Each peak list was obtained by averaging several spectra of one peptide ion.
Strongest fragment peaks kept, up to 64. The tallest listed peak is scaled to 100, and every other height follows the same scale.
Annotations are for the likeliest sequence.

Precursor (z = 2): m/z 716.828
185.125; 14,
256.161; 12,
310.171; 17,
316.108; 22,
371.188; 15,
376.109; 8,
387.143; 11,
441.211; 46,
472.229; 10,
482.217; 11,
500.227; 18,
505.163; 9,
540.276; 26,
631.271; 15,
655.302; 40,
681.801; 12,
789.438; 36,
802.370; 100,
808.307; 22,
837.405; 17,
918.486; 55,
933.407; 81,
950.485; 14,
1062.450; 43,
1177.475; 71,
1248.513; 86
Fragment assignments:
310.17  y2
441.21  y3
540.28  y4
655.30  y5
802.37  y6
933.41  y7
1062.45  y8
1177.48  y9
1248.51  y10
185.13  b2
256.16  b3
371.19  b4
500.23  b5
631.27  b6
482.22  b5-H2O
472.23  a5
316.11  int. ADE
376.11  int. DEM
Assignment: ALADEMFDVMYK - very strong, 99%
PTMs: none
Chemical formula: C64H97N13O20S2
Theoretical neutral mass: 1431.6414 Da

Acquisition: Organism(s): Zea mays. Fragmentation technique: CID.